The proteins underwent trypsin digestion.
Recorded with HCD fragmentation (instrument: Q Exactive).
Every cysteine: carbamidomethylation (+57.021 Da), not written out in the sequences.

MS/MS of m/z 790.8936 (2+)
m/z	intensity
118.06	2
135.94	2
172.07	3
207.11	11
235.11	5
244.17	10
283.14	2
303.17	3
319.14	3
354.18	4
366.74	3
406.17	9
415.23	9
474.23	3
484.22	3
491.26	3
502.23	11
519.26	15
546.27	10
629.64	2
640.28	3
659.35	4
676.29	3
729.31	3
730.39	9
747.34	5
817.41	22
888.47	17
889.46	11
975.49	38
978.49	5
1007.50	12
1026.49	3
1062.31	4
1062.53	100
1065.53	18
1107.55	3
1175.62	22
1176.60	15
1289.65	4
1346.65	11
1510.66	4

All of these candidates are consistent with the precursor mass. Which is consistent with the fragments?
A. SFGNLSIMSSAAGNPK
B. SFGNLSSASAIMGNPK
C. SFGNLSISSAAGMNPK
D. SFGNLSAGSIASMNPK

Answer B: SFGNLSSASAIMGNPK. Matched b and y ions: 10 for A, 15 for B, 10 for C and 9 for D.

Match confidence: 0.99
Marked peaks: 244.17: y2, 415.23: y4, 546.27: y5, 659.35: y6, 730.39: y7, 817.41: y8, 888.47: y9, 975.49: y10, 1062.53: y11, 1175.62: y12, 1289.65: y13, 1346.65: y14, 235.11: b2, 406.17: b4, 519.26: b5, 502.23: b5-NH3, 676.29: b7-NH3, 747.34: b8-NH3, 207.11: a2, 491.26: a5, 172.07: int(GN), 319.14: int(FGN)